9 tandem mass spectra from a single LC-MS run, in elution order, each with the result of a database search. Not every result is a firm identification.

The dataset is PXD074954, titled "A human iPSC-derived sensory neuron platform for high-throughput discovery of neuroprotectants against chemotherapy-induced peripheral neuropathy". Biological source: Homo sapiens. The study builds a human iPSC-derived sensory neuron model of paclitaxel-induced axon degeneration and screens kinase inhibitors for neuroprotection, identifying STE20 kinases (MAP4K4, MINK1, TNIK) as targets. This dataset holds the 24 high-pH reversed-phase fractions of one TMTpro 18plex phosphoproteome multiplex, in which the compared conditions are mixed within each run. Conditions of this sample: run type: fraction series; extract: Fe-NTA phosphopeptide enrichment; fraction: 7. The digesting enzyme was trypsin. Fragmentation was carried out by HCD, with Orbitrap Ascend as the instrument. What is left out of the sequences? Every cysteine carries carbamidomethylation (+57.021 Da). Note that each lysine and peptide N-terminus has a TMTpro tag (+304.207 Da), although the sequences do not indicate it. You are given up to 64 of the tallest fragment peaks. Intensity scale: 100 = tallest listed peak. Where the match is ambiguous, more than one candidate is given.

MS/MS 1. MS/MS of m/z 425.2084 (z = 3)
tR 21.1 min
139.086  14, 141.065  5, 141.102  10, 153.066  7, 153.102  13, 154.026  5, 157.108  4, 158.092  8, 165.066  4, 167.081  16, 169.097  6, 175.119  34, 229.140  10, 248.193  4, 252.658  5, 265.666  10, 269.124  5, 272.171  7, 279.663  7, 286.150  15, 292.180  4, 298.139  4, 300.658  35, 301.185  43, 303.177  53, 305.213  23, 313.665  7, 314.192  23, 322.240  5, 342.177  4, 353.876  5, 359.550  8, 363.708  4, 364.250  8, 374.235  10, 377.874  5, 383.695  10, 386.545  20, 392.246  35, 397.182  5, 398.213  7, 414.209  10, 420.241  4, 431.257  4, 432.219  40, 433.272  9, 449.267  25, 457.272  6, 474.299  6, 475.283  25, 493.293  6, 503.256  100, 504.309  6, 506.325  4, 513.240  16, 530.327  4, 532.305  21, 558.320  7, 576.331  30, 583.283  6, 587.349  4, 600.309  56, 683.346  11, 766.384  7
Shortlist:
1. STT[+79.9663]PAEQR [firm]
Peak assignments:
139.086  14 [?], 141.065  5 [?], 141.102  10 [internal PA-28], 153.066  7 [?], 153.102  13 [?], 154.026  5 [?], 157.108  4 [y1-18], 158.092  8 [y1-17], 165.066  4 [?], 167.081  16 [?], 169.097  6 [internal PA], 175.119  34 [y1], 229.140  10 [?], 248.193  4 [?], 252.658  5 [?], 265.666  10 [?], 269.124  5 [?], 272.171  7 [?], 279.663  7 [?], 286.150  15 [y2-17], 292.180  4 [?], 298.139  4 [internal PAE], 300.658  35 [y5(2+)], 301.185  43 [?], 303.177  53 [y2], 305.213  23 [intact tag], 313.665  7 [?], 314.192  23 [?], 322.240  5 [?], 342.177  4 [y6-98(2+)], 353.876  5 [?], 359.550  8 [?], 363.708  4 [?], 364.250  8 [a1], 374.235  10 [?], 377.874  5 [?], 383.695  10 [?], 386.545  20 [?], 392.246  35 [b1], 397.182  5 [?], 398.213  7 [?], 414.209  10 [y3-18], 420.241  4 [?], 431.257  4 [?], 432.219  40 [y3], 433.272  9 [?], 449.267  25 [?], 457.272  6 [?], 474.299  6 [?], 475.283  25 [b2-18], 493.293  6 [b2], 503.256  100 [y4], 504.309  6 [?], 506.325  4 [?], 513.240  16 [?], 530.327  4 [?], 532.305  21 [?], 558.320  7 [?], 576.331  30 [b3-98], 583.283  6 [y5-17], 587.349  4 [?], 600.309  56 [y5], 683.346  11 [y6-98], 766.384  7 [?]

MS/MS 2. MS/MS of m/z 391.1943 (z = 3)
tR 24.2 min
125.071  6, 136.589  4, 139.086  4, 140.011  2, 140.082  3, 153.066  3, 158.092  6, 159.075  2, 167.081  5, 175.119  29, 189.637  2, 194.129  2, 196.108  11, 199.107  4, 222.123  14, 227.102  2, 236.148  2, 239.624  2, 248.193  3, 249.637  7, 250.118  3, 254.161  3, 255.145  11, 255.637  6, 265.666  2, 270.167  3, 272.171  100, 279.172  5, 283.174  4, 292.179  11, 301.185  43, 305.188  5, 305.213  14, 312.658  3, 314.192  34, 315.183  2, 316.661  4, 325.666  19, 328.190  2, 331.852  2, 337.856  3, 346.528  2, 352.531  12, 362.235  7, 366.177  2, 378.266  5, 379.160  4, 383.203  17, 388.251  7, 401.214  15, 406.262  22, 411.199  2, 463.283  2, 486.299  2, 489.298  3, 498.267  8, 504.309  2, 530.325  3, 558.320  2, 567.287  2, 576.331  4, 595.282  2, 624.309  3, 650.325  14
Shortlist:
1. TTS[+79.9663]PEPR [fair]
2. TT[+79.9663]SPEPR [speculative]
Localization is not certain.
Organism: Homo sapiens
Peak assignments for the leading candidate:
125.071  6 [?], 136.589  4 [y2(2+)], 139.086  4 [?], 140.011  2 [?], 140.082  3 [?], 153.066  3 [?], 158.092  6 [y1-17], 159.075  2 [?], 167.081  5 [?], 175.119  29 [y1], 189.637  2 [?], 194.129  2 [?], 196.108  11 [?], 199.107  4 [internal PE-28], 222.123  14 [?], 227.102  2 [internal PE], 236.148  2 [?], 239.624  2 [?], 248.193  3 [?], 249.637  7 [y4(2+)], 250.118  3 [?], 254.161  3 [y2-18], 255.145  11 [y2-17], 255.637  6 [?], 265.666  2 [?], 270.167  3 [?], 272.171  100 [y2], 279.172  5 [?], 283.174  4 [?], 292.179  11 [?], 301.185  43 [?], 305.188  5 [?], 305.213  14 [intact tag], 312.658  3 [?], 314.192  34 [?], 315.183  2 [?], 316.661  4 [?], 325.666  19 [?], 328.190  2 [?], 331.852  2 [?], 337.856  3 [?], 346.528  2 [?], 352.531  12 [?], 362.235  7 [?], 366.177  2 [?], 378.266  5 [a1], 379.160  4 [?], 383.203  17 [y3-18], 388.251  7 [?], 401.214  15 [y3], 406.262  22 [b1], 411.199  2 [?], 463.283  2 [?], 486.299  2 [?], 489.298  3 [b2-18], 498.267  8 [y4], 504.309  2 [?], 530.325  3 [?], 558.320  2 [?], 567.287  2 [y5-98], 576.331  4 [b3-98], 595.282  2 [?], 624.309  3 [?], 650.325  14 [?]

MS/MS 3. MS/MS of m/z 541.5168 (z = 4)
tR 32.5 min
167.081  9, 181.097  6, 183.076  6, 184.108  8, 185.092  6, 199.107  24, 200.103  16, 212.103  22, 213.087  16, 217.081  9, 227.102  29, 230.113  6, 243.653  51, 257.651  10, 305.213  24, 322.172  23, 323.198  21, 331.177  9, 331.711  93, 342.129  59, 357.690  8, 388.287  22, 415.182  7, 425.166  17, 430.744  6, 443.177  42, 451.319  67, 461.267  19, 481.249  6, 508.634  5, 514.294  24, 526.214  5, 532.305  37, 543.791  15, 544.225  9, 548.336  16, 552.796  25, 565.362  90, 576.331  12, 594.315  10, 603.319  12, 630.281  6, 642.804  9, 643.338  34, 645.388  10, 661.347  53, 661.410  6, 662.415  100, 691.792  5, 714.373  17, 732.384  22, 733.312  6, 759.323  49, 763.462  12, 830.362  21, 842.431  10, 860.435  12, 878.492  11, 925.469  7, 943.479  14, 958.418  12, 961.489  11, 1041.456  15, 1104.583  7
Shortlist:
1. SS[+79.9663]AEAQTPEDTPNK [tentative]
2. S[+79.9663]SAEAQTPEDTPNK [tentative]
Localization is not certain.
Organism: Homo sapiens
Peak assignments for the leading candidate:
167.081  9 [?], 181.097  6 [internal TP-18], 183.076  6 [?], 184.108  8 [internal PN-28], 185.092  6 [?], 199.107  24 [internal TP], 200.103  16 [internal AQ], 212.103  22 [internal PN], 213.087  16 [?], 217.081  9 [internal DT], 227.102  29 [internal PE], 230.113  6 [internal QT], 243.653  51 [?], 257.651  10 [?], 305.213  24 [intact tag], 322.172  23 [?], 323.198  21 [y3-17(2+)], 331.177  9 [?], 331.711  93 [y3(2+)], 342.129  59 [internal PED], 357.690  8 [?], 388.287  22 [?], 415.182  7 [?], 425.166  17 [?], 430.744  6 [y5-18(2+)], 443.177  42 [internal TPED], 451.319  67 [y1], 461.267  19 [b2-98], 481.249  6 [?], 508.634  5 [?], 514.294  24 [?], 526.214  5 [?], 532.305  37 [b3-98], 543.791  15 [y7-18(2+)], 544.225  9 [?], 548.336  16 [y2-17], 552.796  25 [y7(2+)], 565.362  90 [y2], 576.331  12 [?], 594.315  10 [y8-18(2+)], 603.319  12 [y8(2+)], 630.281  6 [b3], 642.804  9 [?], 643.338  34 [?], 645.388  10 [y3-17], 661.347  53 [b4-98], 661.410  6 [?], 662.415  100 [y3], 691.792  5 [?], 714.373  17 [?], 732.384  22 [b5-98], 733.312  6 [?], 759.323  49 [b4], 763.462  12 [y4], 830.362  21 [b5], 842.431  10 [?], 860.435  12 [b6-98], 878.492  11 [y5], 925.469  7 [?], 943.479  14 [?], 958.418  12 [b6], 961.489  11 [b7-98], 1041.456  15 [b7-18], 1104.583  7 [y7]

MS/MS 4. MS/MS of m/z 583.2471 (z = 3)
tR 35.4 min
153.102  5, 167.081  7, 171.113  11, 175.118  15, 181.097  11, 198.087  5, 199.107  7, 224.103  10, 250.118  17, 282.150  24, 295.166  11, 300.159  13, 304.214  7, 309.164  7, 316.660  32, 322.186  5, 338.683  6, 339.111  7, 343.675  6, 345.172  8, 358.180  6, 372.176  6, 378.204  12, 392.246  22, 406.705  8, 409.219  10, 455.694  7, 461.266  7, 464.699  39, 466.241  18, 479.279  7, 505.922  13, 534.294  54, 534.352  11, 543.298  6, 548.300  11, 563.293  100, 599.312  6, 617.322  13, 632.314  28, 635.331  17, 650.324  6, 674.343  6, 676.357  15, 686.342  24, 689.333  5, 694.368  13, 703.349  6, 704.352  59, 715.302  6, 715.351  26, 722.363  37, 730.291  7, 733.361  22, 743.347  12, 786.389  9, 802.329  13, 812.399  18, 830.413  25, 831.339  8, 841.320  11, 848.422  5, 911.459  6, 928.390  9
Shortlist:
1. SSS[+79.9663]SSPTS[+79.9663]PGSFR [fair]
2. SSSS[+79.9663]SPTS[+79.9663]PGSFR [speculative]
3. SSSSS[+79.9663]PTS[+79.9663]PGSFR [speculative]
4. SS[+79.9663]SSSPTS[+79.9663]PGSFR [speculative]
Localization is not certain.
Organism: Homo sapiens
Peak assignments for the leading candidate:
153.102  5 [?], 167.081  7 [?], 171.113  11 [internal PT-28], 175.118  15 [y1], 181.097  11 [internal PT-18], 198.087  5 [?], 199.107  7 [internal PT], 224.103  10 [?], 250.118  17 [?], 282.150  24 [y5(2+)], 295.166  11 [?], 300.159  13 [?], 304.214  7 [?], 309.164  7 [?], 316.660  32 [y6-98(2+)], 322.186  5 [y2], 338.683  6 [?], 339.111  7 [?], 343.675  6 [?], 345.172  8 [?], 358.180  6 [?], 372.176  6 [?], 378.204  12 [?], 392.246  22 [b1], 406.705  8 [?], 409.219  10 [y3], 455.694  7 [y8-18(2+)], 461.266  7 [b2-18], 464.699  39 [y8(2+)], 466.241  18 [y4], 479.279  7 [b2], 505.922  13 [?], 534.294  54 [?], 534.352  11 [?], 543.298  6 [?], 548.300  11 [b3-98], 563.293  100 [y5], 599.312  6 [?], 617.322  13 [?], 632.314  28 [y6-98], 635.331  17 [b4-98], 650.324  6 [?], 674.343  6 [?], 676.357  15 [?], 686.342  24 [?], 689.333  5 [?], 694.368  13 [?], 703.349  6 [?], 704.352  59 [?], 715.302  6 [b4-18], 715.351  26 [?], 722.363  37 [b5-98], 730.291  7 [y6], 733.361  22 [y7-98], 743.347  12 [?], 786.389  9 [?], 802.329  13 [b5-18], 812.399  18 [?], 830.413  25 [y8-98], 831.339  8 [y7], 841.320  11 [?], 848.422  5 [?], 911.459  6 [?], 928.390  9 [y8]

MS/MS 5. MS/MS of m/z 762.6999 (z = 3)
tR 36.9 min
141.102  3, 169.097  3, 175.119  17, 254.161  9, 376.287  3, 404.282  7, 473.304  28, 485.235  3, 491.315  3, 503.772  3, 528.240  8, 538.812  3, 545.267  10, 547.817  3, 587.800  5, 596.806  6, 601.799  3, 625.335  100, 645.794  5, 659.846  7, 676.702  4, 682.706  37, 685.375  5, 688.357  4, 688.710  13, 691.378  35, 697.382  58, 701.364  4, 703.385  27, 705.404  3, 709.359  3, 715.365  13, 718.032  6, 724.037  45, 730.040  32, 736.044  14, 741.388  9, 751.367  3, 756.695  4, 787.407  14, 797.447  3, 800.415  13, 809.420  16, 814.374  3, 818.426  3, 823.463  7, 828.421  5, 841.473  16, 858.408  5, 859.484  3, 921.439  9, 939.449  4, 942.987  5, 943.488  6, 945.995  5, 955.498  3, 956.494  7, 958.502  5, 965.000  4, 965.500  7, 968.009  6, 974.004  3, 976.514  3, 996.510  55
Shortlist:
1. VS[+79.9663]PTTS[+79.9663]PRPASPVPGSER [firm]
Organism: Homo sapiens
Peak assignments:
141.102  3 [internal PA-28], 169.097  3 [internal PA], 175.119  17 [y1], 254.161  9 [internal PR], 376.287  3 [a1], 404.282  7 [b1], 473.304  28 [b2-98], 485.235  3 [?], 491.315  3 [?], 503.772  3 [?], 528.240  8 [y5-17], 538.812  3 [?], 545.267  10 [y5], 547.817  3 [?], 587.800  5 [?], 596.806  6 [b8-98(2+)], 601.799  3 [?], 625.335  100 [y12(2+)], 645.794  5 [b8(2+)], 659.846  7 [y13-98(2+)], 676.702  4 [?], 682.706  37 [?], 685.375  5 [?], 688.357  4 [?], 688.710  13 [?], 691.378  35 [?], 697.382  58 [?], 701.364  4 [?], 703.385  27 [?], 705.404  3 [?], 709.359  3 [?], 715.365  13 [?], 718.032  6 [?], 724.037  45 [?], 730.040  32 [p-98(3+)], 736.044  14 [?], 741.388  9 [y7], 751.367  3 [b4-18], 756.695  4 [p-18(3+)], 787.407  14 [?], 797.447  3 [?], 800.415  13 [?], 809.420  16 [y16-98(2+)], 814.374  3 [?], 818.426  3 [?], 823.463  7 [?], 828.421  5 [y8], 841.473  16 [?], 858.408  5 [y16(2+)], 859.484  3 [?], 921.439  9 [?], 939.449  4 [b6-98], 942.987  5 [b16-98(2+)], 943.488  6 [b16-98(2+) 13C], 945.995  5 [?], 955.498  3 [?], 956.494  7 [?], 958.502  5 [?], 965.000  4 [?], 965.500  7 [?], 968.009  6 [?], 974.004  3 [?], 976.514  3 [?], 996.510  55 [y10]

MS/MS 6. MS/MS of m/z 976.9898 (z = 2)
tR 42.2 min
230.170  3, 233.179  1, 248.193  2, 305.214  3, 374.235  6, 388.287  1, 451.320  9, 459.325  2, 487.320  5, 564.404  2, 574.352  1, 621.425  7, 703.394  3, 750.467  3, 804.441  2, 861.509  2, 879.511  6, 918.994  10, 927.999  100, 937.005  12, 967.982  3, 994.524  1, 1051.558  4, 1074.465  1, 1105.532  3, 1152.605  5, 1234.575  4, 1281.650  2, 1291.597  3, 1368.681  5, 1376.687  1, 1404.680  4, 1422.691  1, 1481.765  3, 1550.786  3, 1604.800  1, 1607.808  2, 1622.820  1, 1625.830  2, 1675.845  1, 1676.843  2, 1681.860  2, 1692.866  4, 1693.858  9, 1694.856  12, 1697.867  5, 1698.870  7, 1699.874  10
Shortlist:
1. S[+79.9663]ISETGDEEGLK [firm]
Organism: Homo sapiens
Peak assignments:
230.170  3 [?], 233.179  1 [?], 248.193  2 [?], 305.214  3 [intact tag], 374.235  6 [?], 388.287  1 [?], 451.320  9 [y1], 459.325  2 [?], 487.320  5 [b2-98], 564.404  2 [y2], 574.352  1 [b3-98], 621.425  7 [y3], 703.394  3 [b4-98], 750.467  3 [y4], 804.441  2 [b5-98], 861.509  2 [?], 879.511  6 [y5], 918.994  10 [?], 927.999  100 [p-98(2+)], 937.005  12 [?], 967.982  3 [p-18(2+)], 994.524  1 [?], 1051.558  4 [y7], 1074.465  1 [b7], 1105.532  3 [b8-98], 1152.605  5 [y8], 1234.575  4 [b9-98], 1281.650  2 [y9], 1291.597  3 [b10-98], 1368.681  5 [y10], 1376.687  1 [?], 1404.680  4 [b11-98], 1422.691  1 [?], 1481.765  3 [y11], 1550.786  3 [?], 1604.800  1 [?], 1607.808  2 [?], 1622.820  1 [?], 1625.830  2 [?], 1675.845  1 [?], 1676.843  2 [?], 1681.860  2 [?], 1692.866  4 [?], 1693.858  9 [?], 1694.856  12 [?], 1697.867  5 [?], 1698.870  7 [?], 1699.874  10 [?]

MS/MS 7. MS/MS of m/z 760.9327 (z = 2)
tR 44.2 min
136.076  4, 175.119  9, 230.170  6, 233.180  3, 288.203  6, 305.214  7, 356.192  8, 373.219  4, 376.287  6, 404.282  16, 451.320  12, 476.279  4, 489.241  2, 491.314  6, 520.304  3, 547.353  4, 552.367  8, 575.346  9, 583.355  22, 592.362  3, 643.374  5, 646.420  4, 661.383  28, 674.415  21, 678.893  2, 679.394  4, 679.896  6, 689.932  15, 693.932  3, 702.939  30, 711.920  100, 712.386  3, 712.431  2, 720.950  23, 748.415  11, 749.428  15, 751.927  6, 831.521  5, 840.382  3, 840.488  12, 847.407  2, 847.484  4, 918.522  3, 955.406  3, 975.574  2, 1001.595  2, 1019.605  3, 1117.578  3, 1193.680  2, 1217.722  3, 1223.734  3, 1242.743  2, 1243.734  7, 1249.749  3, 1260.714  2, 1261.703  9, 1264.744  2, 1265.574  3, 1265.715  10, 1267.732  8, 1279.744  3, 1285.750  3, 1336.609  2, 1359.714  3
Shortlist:
1. VSTS[+79.9663]PLTK [good]
Organism: Homo sapiens
Peak assignments:
136.076  4 [?], 175.119  9 [?], 230.170  6 [?], 233.180  3 [?], 288.203  6 [?], 305.214  7 [intact tag], 356.192  8 [?], 373.219  4 [?], 376.287  6 [a1], 404.282  16 [b1], 451.320  12 [y1], 476.279  4 [?], 489.241  2 [?], 491.314  6 [b2], 520.304  3 [?], 547.353  4 [?], 552.367  8 [y2], 575.346  9 [?], 583.355  22 [?], 592.362  3 [b3], 643.374  5 [?], 646.420  4 [?], 661.383  28 [b4-98], 674.415  21 [?], 678.893  2 [?], 679.394  4 [?], 679.896  6 [?], 689.932  15 [?], 693.932  3 [?], 702.939  30 [?], 711.920  100 [?], 712.386  3 [?], 712.431  2 [?], 720.950  23 [?], 748.415  11 [?], 749.428  15 [?], 751.927  6 [p-18(2+)], 831.521  5 [y5-98], 840.382  3 [?], 840.488  12 [?], 847.407  2 [?], 847.484  4 [?], 918.522  3 [?], 955.406  3 [?], 975.574  2 [?], 1001.595  2 [?], 1019.605  3 [y7-98], 1117.578  3 [y7], 1193.680  2 [?], 1217.722  3 [?], 1223.734  3 [?], 1242.743  2 [?], 1243.734  7 [?], 1249.749  3 [?], 1260.714  2 [?], 1261.703  9 [?], 1264.744  2 [?], 1265.574  3 [?], 1265.715  10 [?], 1267.732  8 [?], 1279.744  3 [?], 1285.750  3 [?], 1336.609  2 [?], 1359.714  3 [?]

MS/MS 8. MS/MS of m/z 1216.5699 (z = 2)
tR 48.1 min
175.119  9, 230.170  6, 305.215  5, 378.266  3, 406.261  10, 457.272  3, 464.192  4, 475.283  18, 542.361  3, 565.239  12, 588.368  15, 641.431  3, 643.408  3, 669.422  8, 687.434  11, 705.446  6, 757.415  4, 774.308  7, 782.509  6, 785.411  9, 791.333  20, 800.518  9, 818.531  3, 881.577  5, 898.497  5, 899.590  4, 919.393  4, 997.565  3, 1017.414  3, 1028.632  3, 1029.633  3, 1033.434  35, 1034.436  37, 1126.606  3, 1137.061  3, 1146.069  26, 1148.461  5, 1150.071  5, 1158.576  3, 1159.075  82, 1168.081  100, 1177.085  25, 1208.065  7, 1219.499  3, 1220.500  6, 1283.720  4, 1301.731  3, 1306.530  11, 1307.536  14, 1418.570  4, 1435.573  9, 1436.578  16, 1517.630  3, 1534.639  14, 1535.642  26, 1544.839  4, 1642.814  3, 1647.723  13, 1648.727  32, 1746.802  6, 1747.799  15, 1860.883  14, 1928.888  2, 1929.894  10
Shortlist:
1. TS[+79.9663]LVIVESADNQPETCER [firm]
Organism: Homo sapiens
Peak assignments:
175.119  9 [y1], 230.170  6 [?], 305.215  5 [intact tag], 378.266  3 [a1], 406.261  10 [b1], 457.272  3 [?], 464.192  4 [y3], 475.283  18 [b2-98], 542.361  3 [?], 565.239  12 [y4], 588.368  15 [b3-98], 641.431  3 [?], 643.408  3 [?], 669.422  8 [?], 687.434  11 [b4-98], 705.446  6 [?], 757.415  4 [a4], 774.308  7 [y6-17], 782.509  6 [?], 785.411  9 [b4], 791.333  20 [y6], 800.518  9 [b5-98], 818.531  3 [?], 881.577  5 [?], 898.497  5 [b5], 899.590  4 [b6-98], 919.393  4 [y7], 997.565  3 [b6], 1017.414  3 [?], 1028.632  3 [b7-98], 1029.633  3 [b7-98 13C], 1033.434  35 [y8], 1034.436  37 [y8 13C], 1126.606  3 [b7], 1137.061  3 [?], 1146.069  26 [?], 1148.461  5 [y9], 1150.071  5 [?], 1158.576  3 [?], 1159.075  82 [?], 1168.081  100 [?], 1177.085  25 [?], 1208.065  7 [p-17(2+)], 1219.499  3 [y10], 1220.500  6 [?], 1283.720  4 [?], 1301.731  3 [b10-98], 1306.530  11 [y11], 1307.536  14 [y11 13C], 1418.570  4 [?], 1435.573  9 [y12], 1436.578  16 [y12 13C], 1517.630  3 [?], 1534.639  14 [y13], 1535.642  26 [?], 1544.839  4 [?], 1642.814  3 [?], 1647.723  13 [y14], 1648.727  32 [?], 1746.802  6 [y15], 1747.799  15 [?], 1860.883  14 [?], 1928.888  2 [y17-98], 1929.894  10 [?]

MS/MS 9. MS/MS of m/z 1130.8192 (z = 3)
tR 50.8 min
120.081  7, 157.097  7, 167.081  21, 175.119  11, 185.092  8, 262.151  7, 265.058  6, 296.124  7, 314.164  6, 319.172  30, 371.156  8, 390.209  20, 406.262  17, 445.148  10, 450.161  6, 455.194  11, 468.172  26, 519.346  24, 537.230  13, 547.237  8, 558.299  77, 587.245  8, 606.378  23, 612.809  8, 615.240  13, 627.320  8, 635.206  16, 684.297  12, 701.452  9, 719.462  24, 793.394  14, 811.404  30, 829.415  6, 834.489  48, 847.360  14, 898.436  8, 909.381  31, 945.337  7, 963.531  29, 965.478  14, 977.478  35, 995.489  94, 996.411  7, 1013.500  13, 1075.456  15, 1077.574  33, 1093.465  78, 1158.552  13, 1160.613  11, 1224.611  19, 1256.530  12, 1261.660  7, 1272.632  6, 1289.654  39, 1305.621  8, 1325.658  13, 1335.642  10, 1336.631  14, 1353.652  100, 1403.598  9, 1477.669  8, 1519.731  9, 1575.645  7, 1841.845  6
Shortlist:
1. TISIDENM[+15.9949]EPS[+79.9663]PTGDFYPSPSS[+79.9663]PAAGSR [good]
2. TISIDENM[+15.9949]EPSPT[+79.9663]GDFYPSPSS[+79.9663]PAAGSR [speculative]
Localization is not certain.
Organism: Homo sapiens
Peak assignments for the leading candidate:
120.081  7 [imm. F], 157.097  7 [internal PS-28], 167.081  21 [internal PS-18], 175.119  11 [y1], 185.092  8 [internal PS], 262.151  7 [y2], 265.058  6 [internal PS[+79.9663]], 296.124  7 [?], 314.164  6 [y7-98(2+)], 319.172  30 [y3], 371.156  8 [internal PTGD], 390.209  20 [y4], 406.262  17 [b1], 445.148  10 [?], 450.161  6 [?], 455.194  11 [y9(2+)], 468.172  26 [?], 519.346  24 [b2], 537.230  13 [?], 547.237  8 [y11(2+)], 558.299  77 [y6], 587.245  8 [?], 606.378  23 [b3], 612.809  8 [?], 615.240  13 [?], 627.320  8 [y7-98], 635.206  16 [internal PS[+79.9663]PTGD], 684.297  12 [?], 701.452  9 [b4-18], 719.462  24 [b4], 793.394  14 [?], 811.404  30 [y9-98], 829.415  6 [?], 834.489  48 [b5], 847.360  14 [?], 898.436  8 [y10-98], 909.381  31 [y9], 945.337  7 [?], 963.531  29 [b6], 965.478  14 [?], 977.478  35 [?], 995.489  94 [y11-98], 996.411  7 [y10], 1013.500  13 [?], 1075.456  15 [y11-18], 1077.574  33 [b7], 1093.465  78 [y11], 1158.552  13 [y12-98], 1160.613  11 [b8-64], 1224.611  19 [b8], 1256.530  12 [y12], 1261.660  7 [?], 1272.632  6 [?], 1289.654  39 [b9-64], 1305.621  8 [y13-98], 1325.658  13 [a9], 1335.642  10 [b9-18], 1336.631  14 [b9-17], 1353.652  100 [b9], 1403.598  9 [y13], 1477.669  8 [y15-98], 1519.731  9 [b11-98], 1575.645  7 [y15], 1841.845  6 [?]